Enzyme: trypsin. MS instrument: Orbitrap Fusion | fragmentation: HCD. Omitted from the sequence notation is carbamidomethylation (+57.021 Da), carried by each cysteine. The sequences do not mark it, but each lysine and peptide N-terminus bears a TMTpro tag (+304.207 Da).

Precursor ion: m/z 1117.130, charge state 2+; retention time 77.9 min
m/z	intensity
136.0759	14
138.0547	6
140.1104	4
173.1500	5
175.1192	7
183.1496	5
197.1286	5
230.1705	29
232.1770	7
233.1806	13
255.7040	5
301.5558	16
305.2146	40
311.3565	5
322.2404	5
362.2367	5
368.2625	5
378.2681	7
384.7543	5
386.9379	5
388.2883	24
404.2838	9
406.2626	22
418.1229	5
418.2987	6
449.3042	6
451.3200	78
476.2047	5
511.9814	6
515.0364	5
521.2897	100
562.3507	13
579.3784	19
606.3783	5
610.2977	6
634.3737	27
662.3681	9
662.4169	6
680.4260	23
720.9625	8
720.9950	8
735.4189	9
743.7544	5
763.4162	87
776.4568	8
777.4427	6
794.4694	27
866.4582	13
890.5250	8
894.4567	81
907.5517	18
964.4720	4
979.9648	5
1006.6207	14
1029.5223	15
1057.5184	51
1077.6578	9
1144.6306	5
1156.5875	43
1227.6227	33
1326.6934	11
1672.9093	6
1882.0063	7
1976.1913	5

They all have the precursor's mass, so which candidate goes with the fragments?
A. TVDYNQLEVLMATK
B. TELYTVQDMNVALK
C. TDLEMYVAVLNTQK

Answer C: TDLEMYVAVLNTQK.

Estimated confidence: 99%
Peak annotations: {"136.0759": "imm Y", "305.2146": "cleaved tag", "378.2681": "a1+", "406.2626": "b1+", "451.3200": "y1+", "521.2897": "b2+", "562.3507": "y2-NH3+", "579.3784": "y2+", "606.3783": "a3+", "634.3737": "b3+", "662.4169": "y3-H2O+", "680.4260": "y3+", "735.4189": "a4+", "763.4162": "b4+", "776.4568": "y4-H2O+", "777.4427": "y4-NH3+", "794.4694": "y4+", "866.4582": "a5+", "890.5250": "y5-NH3+", "894.4567": "b5+", "907.5517": "y5+", "1006.6207": "y6+", "1029.5223": "a6+", "1057.5184": "b6+", "1077.6578": "y7+", "1156.5875": "b7+", "1227.6227": "b8+", "1326.6934": "b9+"}